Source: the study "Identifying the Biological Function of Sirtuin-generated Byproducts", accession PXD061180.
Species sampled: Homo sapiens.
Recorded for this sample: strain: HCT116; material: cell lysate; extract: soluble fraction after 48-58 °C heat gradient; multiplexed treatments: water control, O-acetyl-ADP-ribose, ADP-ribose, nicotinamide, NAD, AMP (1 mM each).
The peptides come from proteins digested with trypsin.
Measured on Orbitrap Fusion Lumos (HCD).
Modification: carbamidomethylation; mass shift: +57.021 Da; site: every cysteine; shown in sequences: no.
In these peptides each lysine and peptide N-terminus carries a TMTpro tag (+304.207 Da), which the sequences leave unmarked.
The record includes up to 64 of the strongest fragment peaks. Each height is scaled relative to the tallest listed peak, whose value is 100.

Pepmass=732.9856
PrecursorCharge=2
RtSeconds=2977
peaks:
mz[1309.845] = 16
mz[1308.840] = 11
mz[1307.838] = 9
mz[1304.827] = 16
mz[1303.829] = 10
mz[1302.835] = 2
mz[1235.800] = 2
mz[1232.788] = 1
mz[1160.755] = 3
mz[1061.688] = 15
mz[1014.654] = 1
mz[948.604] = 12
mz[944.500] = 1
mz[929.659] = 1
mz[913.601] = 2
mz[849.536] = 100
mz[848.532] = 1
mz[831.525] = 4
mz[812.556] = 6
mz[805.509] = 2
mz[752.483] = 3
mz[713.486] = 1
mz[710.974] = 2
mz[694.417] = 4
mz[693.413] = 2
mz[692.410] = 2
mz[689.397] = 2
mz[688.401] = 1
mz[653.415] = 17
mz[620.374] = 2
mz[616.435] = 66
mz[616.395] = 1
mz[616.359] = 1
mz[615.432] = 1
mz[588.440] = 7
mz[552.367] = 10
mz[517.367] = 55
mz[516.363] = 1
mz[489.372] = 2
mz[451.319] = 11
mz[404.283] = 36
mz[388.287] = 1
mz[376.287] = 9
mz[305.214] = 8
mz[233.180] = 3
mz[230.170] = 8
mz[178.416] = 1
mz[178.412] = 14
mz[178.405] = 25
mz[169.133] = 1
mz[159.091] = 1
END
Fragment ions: y1+ 451.319; y2+ 552.367; y3+ 653.415; y4+ 752.483; y5+ 849.536; y6+ 948.604; y7+ 1061.688; b1+ 404.283; b2+ 517.367; b3+ 616.435; b4+ 713.486; b5+ 812.556; b6+ 913.601; b7+ 1014.654; y5-H2O+ 831.525; a1+ 376.287; a2+ 489.372; a3+ 588.440; whole tag 305.214
Best candidate: VLVPVTTK - high, 99%
Theoretical neutral mass: 1463.9572 Da
Intensity explained: 71%
Backbone bonds with an ion: 7 of 7
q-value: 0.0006
Protein match: Chaperone Ric-8B (RIC8B, Q9NVN3)
Precursor neutral mass: 1463.957 Da
Order not fixed by the main ion series: none